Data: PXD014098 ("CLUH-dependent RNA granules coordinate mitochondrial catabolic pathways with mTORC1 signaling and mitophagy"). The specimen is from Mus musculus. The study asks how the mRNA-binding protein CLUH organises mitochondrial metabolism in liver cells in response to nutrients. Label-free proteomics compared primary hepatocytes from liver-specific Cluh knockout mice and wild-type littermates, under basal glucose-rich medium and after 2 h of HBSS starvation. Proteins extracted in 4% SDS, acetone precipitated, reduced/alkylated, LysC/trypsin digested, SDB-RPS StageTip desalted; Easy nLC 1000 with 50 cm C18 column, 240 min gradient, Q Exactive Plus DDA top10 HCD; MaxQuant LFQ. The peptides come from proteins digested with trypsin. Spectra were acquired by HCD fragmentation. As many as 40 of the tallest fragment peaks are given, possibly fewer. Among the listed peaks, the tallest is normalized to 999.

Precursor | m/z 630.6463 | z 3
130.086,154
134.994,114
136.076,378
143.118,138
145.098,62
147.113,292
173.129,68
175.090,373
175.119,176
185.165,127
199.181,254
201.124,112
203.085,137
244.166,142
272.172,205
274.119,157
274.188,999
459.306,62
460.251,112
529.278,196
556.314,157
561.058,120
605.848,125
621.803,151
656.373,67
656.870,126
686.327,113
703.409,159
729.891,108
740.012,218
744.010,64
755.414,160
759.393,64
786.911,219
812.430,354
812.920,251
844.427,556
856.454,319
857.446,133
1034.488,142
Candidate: AMDNM[+15.9949]TVRVPEAVADVR
Probability correct: 99%
Competing matches: none
Formula: C77H132N24O27S2
Theoretical neutral mass: 1888.9135 Da
Cleavages seen: 11 of 16
From protein: Adrenodoxin, mitochondrial (Fdx1, P46656)
Taxon: Mus musculus
Measured neutral mass: 1888.917 Da
Peaks accounted for: 175.119 y1, 274.188 y2, 460.251 y4, 759.393 y7, 856.454 y8, 556.314 y10++, 605.848 y11++, 656.373 y12++, 729.891 y13++, 786.911 y14++, 844.427 y15++, 203.085 b2, 1034.488 b9, 812.430 y15-CH4SO++, 175.090 a2, 173.129 TV-CO internal, 201.124 TV internal